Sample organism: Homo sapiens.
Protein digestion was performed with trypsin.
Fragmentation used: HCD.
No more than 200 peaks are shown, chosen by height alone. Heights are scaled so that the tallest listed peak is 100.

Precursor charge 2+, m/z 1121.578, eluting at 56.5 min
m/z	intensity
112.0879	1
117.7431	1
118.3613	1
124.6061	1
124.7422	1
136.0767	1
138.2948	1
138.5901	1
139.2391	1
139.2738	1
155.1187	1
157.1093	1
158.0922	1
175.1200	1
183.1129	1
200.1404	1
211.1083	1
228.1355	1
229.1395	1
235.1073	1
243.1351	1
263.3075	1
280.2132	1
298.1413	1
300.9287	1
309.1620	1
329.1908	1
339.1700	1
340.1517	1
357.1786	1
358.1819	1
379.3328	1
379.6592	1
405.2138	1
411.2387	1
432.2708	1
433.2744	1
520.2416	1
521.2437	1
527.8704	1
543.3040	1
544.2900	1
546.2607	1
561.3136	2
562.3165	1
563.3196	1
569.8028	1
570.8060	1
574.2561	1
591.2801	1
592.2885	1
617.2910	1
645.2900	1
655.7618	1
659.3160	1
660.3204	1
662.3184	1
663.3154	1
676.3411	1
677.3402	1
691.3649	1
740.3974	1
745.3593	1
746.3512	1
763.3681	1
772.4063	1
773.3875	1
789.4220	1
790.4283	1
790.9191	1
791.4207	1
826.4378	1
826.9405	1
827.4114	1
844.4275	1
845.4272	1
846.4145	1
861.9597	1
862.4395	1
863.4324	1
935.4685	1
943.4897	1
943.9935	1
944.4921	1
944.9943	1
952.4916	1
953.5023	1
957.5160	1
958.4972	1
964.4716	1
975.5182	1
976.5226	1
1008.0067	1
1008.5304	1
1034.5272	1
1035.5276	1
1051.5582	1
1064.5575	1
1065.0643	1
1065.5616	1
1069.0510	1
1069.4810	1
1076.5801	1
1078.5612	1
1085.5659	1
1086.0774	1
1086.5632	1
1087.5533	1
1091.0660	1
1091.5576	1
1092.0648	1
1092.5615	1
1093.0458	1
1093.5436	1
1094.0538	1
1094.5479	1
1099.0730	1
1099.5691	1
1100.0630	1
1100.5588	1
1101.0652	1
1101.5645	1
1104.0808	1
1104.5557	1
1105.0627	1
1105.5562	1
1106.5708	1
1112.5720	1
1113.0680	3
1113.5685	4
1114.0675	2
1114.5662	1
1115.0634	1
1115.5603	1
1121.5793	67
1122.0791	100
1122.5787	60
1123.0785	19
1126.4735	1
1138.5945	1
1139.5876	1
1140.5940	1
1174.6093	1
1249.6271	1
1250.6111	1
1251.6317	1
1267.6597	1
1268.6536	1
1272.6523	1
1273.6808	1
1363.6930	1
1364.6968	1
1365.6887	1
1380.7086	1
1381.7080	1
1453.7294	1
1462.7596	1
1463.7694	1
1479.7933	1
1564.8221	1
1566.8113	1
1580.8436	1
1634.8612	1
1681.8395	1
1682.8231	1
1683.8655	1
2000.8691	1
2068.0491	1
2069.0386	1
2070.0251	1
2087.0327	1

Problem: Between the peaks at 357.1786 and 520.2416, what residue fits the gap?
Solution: A difference of 163.0630 is observed; it matches tyrosine (Y), residue mass 163.0633.

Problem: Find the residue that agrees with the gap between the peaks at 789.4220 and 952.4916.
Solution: The residue mass of tyrosine (Y) is 163.0633, which matches the gap of 163.0696.

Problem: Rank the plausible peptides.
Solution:
1. NLEYAATVLESVYIDETRR | secure

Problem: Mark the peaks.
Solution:
112.0879  R-NH3 immonium
136.0767  Y immonium
157.1093  y1-H2O
158.0922  y1-NH3
175.1200  y1
200.1404  a2
211.1083  b2-NH3
228.1355  b2
229.1395  b2 isotope
235.1073  internal-YA
243.1351  internal-LE
339.1700  b3-H2O
340.1517  b3-NH3
357.1786  b3
358.1819  b3 isotope
432.2708  y3
433.2744  y3 isotope
520.2416  b4
521.2437  b4 isotope
543.3040  y4-H2O
544.2900  y4-NH3
561.3136  y4
562.3165  y4 isotope
563.3196  y4 2nd isotope
569.8028  y9^2
574.2561  b5-NH3
591.2801  b5
592.2885  b5 isotope
645.2900  b6-NH3
659.3160  y5-NH3
660.3204  y5-NH3 isotope
662.3184  b6
676.3411  y5
677.3402  y5 isotope
740.3974  y12^2
745.3593  b7-H2O
763.3681  b7
772.4063  y6-NH3
789.4220  y6
790.9191  y13^2
791.4207  y13^2 isotope
826.4378  y14^2
826.9405  y14^2 isotope
844.4275  b8-H2O
845.4272  b8-H2O isotope
861.9597  y15^2
862.4395  b8
935.4685  y7-NH3
943.4897  y16^2
943.9935  y16^2 isotope
944.4921  y16^2 2nd isotope
944.9943  y16^2 3rd isotope
952.4916  y7
953.5023  y7 isotope
957.5160  b9-H2O
958.4972  b9-NH3
975.5182  b9
976.5226  b9 isotope
1008.0067  y17^2
1034.5272  b18^2
1051.5582  y8
1064.5575  y18^2
1104.5557  b10
1105.5562  b10 isotope
1112.5720  prec-H2O^2
1113.0680  prec-NH3^2
1113.5685  prec-NH3^2 isotope
1114.0675  prec-NH3^2 2nd isotope
1114.5662  prec-NH3^2 3rd isotope
1121.5793  prec^2
1122.0791  prec^2 isotope
1122.5787  prec^2 2nd isotope
1123.0785  prec^2 3rd isotope
1138.5945  y9
1249.6271  y10-H2O
1250.6111  y10-NH3
1272.6523  b12-H2O
1363.6930  y11-NH3
1364.6968  y11-NH3 isotope
1365.6887  y11-NH3 2nd isotope
1380.7086  y11
1381.7080  y11 isotope
1453.7294  b13
1462.7596  y12-NH3
1463.7694  y12-NH3 isotope
1479.7933  y12
1566.8113  b14
1580.8436  y13
1634.8612  y14-NH3
1681.8395  b15
2068.0491  b18
2069.0386  b18 isotope
2070.0251  b18 2nd isotope

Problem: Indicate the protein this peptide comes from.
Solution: Dual specificity calcium/calmodulin-dependent 3',5'-cyclic nucleotide phosphodiesterase 1C (PDE1C, Q14123), residues 64 to 82.

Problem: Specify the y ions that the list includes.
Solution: y1, y3, y4, y5, y6, y7, y8, y9, y11, y12, y13, y14, y15, y16, y17 and y18.